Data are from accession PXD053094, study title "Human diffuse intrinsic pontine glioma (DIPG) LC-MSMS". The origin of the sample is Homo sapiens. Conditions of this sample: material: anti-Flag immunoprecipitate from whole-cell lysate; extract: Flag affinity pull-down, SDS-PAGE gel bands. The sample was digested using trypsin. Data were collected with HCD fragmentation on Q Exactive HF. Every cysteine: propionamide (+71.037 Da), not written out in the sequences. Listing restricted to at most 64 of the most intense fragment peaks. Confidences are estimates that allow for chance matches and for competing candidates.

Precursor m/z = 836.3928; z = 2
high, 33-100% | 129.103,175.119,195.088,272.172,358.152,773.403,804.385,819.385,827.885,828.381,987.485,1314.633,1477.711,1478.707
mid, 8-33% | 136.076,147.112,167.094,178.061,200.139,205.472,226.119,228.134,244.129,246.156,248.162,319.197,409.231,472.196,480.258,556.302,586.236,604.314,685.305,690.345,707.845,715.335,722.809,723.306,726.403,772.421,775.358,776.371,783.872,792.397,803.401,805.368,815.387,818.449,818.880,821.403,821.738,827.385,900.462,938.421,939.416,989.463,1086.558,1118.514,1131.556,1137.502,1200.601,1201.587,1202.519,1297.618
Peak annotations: y1 +R at 175.119; y2 +P at 272.172; y3 +H at 409.231; y4 +F at 556.302; y6 +AV at 726.403; y7 +C at 900.462; y8 +S at 987.485; y9 +V at 1086.558; y10 +N at 1200.601; y11 +N at 1314.633; y12 +Y at 1477.711; b2 +GH at 195.088; b3 +Y at 358.152; b4 +N at 472.196; b5 +N at 586.236; b6 +V at 685.305; y11-NH3 at 1297.618; a2 at 167.094; precursor-H2O^2 at 827.385; precursor-NH3^2 at 827.885; Y immonium at 136.076; precursor-NH3^2 isotope at 828.381; y12 isotope at 1478.707
Possible sequences:
1. GHYNNVSCAVFHPR (0.99)
PTMs: only the fixed ones
Formula: C73H106N24O20S
Error: -1.5 ppm
Matched intensity: 54%
Bond coverage: 11 of 13
Protein: Coatomer subunit alpha (COPA, P53621)
Location: 247-260
Order not shown by the fragments: G1-H2, A9-V10